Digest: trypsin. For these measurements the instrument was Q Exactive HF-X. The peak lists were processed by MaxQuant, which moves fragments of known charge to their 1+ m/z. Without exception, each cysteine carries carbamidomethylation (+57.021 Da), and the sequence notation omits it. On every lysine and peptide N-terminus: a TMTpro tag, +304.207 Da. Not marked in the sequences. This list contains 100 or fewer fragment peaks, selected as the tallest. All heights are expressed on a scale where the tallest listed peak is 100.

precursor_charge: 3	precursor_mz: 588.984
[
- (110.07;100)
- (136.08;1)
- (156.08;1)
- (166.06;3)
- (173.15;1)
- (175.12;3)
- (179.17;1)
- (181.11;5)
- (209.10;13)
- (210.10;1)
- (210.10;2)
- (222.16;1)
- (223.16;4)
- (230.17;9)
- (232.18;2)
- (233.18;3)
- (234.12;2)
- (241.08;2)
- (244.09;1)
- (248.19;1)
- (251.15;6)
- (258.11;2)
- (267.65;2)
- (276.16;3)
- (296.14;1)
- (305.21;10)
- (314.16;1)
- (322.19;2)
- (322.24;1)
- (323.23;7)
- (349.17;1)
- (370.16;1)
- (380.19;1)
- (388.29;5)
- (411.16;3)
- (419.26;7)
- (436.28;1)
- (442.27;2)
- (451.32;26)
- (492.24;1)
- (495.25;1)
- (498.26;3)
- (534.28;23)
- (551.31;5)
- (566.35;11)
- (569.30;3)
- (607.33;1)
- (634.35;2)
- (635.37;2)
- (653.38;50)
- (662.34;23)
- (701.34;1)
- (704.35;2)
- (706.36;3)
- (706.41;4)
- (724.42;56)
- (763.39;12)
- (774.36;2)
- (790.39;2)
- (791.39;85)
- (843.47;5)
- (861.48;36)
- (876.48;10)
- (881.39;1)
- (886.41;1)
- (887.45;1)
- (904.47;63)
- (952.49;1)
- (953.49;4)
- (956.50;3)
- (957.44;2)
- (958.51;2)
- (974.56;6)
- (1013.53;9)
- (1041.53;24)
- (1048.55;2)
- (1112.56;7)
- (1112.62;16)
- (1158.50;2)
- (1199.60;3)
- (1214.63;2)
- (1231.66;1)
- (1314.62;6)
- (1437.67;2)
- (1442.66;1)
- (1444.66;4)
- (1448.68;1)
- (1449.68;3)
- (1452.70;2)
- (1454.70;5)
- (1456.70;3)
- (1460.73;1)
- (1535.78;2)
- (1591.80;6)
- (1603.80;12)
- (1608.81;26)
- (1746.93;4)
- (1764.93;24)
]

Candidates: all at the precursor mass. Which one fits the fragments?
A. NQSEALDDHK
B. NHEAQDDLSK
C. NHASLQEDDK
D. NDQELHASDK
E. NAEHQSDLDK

Answer: D
Compare the matched b and y ions: 5 for A, 3 for B, 5 for C, 16 for D and 5 for E.

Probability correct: 99%
Peaks accounted for:
Imm-H: 110.07
int HA-CO: 181.11
int HA: 209.10
int LH-CO: 223.16
int DQ: 244.09
int LH: 251.15
int QE: 258.11
int HAS: 296.14
tag ion: 305.21
int LHA: 322.19
int ELH: 380.19
int HASD: 411.16
b1: 419.26
y1: 451.32
b2: 534.28
y2: 566.35
y8-H2O 2+: 607.33
a3: 634.35
y3-H2O: 635.37
y3: 653.38
b3: 662.34
y4-H2O: 706.41
y4: 724.42
a4: 763.39
b4-NH3: 774.36
b4: 791.39
y5-H2O: 843.47
y5: 861.48
a5: 876.48
b5-NH3: 887.45
b5: 904.47
y6: 974.56
a6: 1013.53
b6: 1041.53
b7: 1112.56
b8: 1199.60
y8-NH3: 1214.63
y8: 1231.66
b9: 1314.62
precursor: 1764.93